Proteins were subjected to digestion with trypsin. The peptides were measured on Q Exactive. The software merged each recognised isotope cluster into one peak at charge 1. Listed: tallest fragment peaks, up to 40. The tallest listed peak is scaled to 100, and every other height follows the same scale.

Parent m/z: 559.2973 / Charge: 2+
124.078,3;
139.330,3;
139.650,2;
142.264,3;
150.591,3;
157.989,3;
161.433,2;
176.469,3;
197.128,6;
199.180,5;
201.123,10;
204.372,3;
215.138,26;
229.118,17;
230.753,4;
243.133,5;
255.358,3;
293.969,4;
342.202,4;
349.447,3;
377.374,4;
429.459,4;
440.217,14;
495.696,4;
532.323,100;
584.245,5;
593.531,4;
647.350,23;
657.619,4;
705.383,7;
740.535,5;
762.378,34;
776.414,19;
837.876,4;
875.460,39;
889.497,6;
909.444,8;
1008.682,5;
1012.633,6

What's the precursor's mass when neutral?
Take the m/z, subtract 1.00728, multiply what remains by 2, and you get 1116.580 Da.

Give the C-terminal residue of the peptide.
Arginine [R].

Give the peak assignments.
532.323 [y4], 647.350 [y5 +D], 762.378 [y6 +D], 875.460 [y7 +L], 243.133 [b2 +EL], 215.138 [a2], 201.123 [int LD-CO], 229.118 [int LD], 342.202 [int LLD]

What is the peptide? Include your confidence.
ELLDDPFLR
Conf.: almost certain, 99%

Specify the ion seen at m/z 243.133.
mz=243.133; ion=b2; description=the first 2 residues (EL), charge 1+

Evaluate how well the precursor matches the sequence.
The error is -1.3 ppm relative to the theoretical m/z of 559.2980.

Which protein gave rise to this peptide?
Serine/threonine-protein kinase WNK1 (WNK1, Q9CAV6), residues 274 to 282; it is shared, with other genes numbering 1.

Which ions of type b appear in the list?
b2.